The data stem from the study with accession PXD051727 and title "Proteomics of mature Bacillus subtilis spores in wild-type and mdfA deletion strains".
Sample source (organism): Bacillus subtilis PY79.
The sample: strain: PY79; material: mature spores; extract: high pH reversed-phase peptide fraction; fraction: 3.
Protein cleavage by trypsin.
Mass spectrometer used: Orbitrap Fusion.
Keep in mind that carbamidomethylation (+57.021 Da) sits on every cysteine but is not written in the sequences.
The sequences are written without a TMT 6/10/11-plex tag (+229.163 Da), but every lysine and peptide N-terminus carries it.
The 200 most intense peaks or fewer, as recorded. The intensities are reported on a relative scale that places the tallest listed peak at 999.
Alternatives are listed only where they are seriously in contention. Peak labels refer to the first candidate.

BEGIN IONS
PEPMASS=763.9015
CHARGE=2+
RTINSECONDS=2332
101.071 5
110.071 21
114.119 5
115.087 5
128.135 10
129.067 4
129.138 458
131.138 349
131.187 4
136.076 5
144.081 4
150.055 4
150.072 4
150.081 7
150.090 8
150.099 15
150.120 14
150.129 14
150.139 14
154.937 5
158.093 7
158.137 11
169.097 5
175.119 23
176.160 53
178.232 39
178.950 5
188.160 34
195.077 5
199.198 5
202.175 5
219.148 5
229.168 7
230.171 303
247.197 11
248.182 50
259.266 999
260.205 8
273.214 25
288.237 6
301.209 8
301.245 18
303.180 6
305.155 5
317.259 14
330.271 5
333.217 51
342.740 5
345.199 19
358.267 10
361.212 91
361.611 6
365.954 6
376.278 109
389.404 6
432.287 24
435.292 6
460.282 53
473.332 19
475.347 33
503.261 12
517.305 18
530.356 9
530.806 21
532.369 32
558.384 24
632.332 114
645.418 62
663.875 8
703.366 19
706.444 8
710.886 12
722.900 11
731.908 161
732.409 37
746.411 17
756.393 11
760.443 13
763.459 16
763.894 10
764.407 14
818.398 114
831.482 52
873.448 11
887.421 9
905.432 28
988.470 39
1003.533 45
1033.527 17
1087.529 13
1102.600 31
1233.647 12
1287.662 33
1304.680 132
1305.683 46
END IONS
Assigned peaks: 376.278 y1; 475.347 y2; 361.212 b1; 460.282 b2; 517.305 b3; 632.332 b4; 703.366 b5; 818.398 b6; 905.432 b7; 358.267 y1-H2O; 558.384 y3-CH4SO; 645.418 y4-CH4SO; 760.443 y5-CH4SO; 831.482 y6-CH4SO; 1003.533 y8-CH4SO; 1102.600 y9-CH4SO; 887.421 b7-H2O; 988.470 b8-CH4SO; 1087.529 b9-CH4SO; 333.217 a1; 432.287 a2; 731.908 p-CH4SO++; 230.171 cleaved tag; 128.135 tag reporter; 129.138 tag reporter; 131.138 tag reporter; 732.409 p-CH4SO++ iso1
Suggested sequence: MVGDADSM[Oxidation]VK
ID confidence: confident, 99%
Other candidates: none found
Molecular formula: C58[13C]8H113N13[15N]2O21S2
Calculated mass: 1525.7886 Da
Error: -0.1 ppm
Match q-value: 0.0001
Taxon: Bacillus subtilis